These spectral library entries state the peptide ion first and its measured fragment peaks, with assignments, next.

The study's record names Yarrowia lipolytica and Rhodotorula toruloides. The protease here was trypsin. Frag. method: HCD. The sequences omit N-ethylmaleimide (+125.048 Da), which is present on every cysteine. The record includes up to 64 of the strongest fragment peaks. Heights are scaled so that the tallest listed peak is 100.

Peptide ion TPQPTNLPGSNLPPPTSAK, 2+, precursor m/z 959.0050
129.510	4	?
171.112	6	a2
176.061	4	?
178.310	7	?
178.328	6	?
199.107	5	b2
226.117	6	internal-PQ
229.117	5	?
263.367	4	?
265.121	5	?
304.127	3	?
313.150	5	internal-PTN
322.138	9	?
327.164	3	b3
344.144	7	?
358.159	12	?
386.952	4	?
424.181	4	?
426.231	7	?
429.231	4	?
457.228	14	?
485.205	10	?
503.211	10	?
503.286	6	y5
507.201	4	?
537.266	7	?
542.283	4	?
554.285	4	?
575.274	6	?
583.314	4	y12²⁺
592.302	6	?
600.334	25	y6
620.290	10	?
639.316	8	b6
677.320	4	?
679.385	5	y7-H2O
697.388	80	y7
724.397	5	a7
734.387	8	b7-H2O
735.367	6	b7-NH3
743.339	4	?
752.393	23	b7
760.352	5	?
773.979	4	?
795.927	28	y16²⁺
810.471	6	y8
842.406	13	?
850.943	15	y17-H2O²⁺
859.953	12	y17²⁺
860.412	10	?
908.475	9	y18²⁺
941.450	18	?
950.003	13	precursor-H2O²⁺
1107.548	4	b11
1155.220	4	?
1165.622	100	y12
1202.620	5	b12-H2O
1203.608	4	b12-NH3
1220.631	20	b12
1278.709	13	y13
1317.667	5	b13
1392.759	5	y14
1573.856	5	?
1590.849	25	y16
Match confidence: near certain

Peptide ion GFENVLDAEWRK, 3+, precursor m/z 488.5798
120.080	70	immonium F
129.101	4	y1-H2O
136.075	17	?
147.112	5	y1
157.133	37	?
159.091	6	immonium W
177.101	100	a2
178.323	6	?
185.128	10	?
185.164	4	?
186.123	12	?
205.096	17	b2
214.117	5	?
226.081	8	?
244.092	15	?
249.122	18	?
277.117	17	?
297.155	6	?
299.138	8	?
325.150	7	internal-ENV-H2O
343.161	8	internal-ENV
345.190	7	y5²⁺
345.691	7	?
348.155	7	?
402.704	6	y6²⁺
408.225	4	?
456.177	5	?
459.245	10	y7²⁺
459.747	17	?
467.231	5	?
468.255	12	?
469.907	8	?
482.913	4	?
490.296	5	?
502.750	15	?
508.779	5	y8²⁺
509.281	15	?
545.280	4	?
558.268	9	?
565.800	9	y9²⁺
566.302	33	?
567.271	14	?
583.282	5	?
618.334	5	y4
619.339	6	?
621.315	11	y10-H2O²⁺
621.818	47	?
630.322	23	y10²⁺
630.824	95	?
636.306	5	?
640.806	36	?
646.329	9	?
682.353	6	?
683.353	6	?
689.372	15	y5
747.377	20	?
796.436	5	?
804.400	24	y6
805.401	26	?
917.481	17	y7
918.485	27	?
933.454	14	?
1004.492	19	?
1017.550	5	?
Match confidence: near certain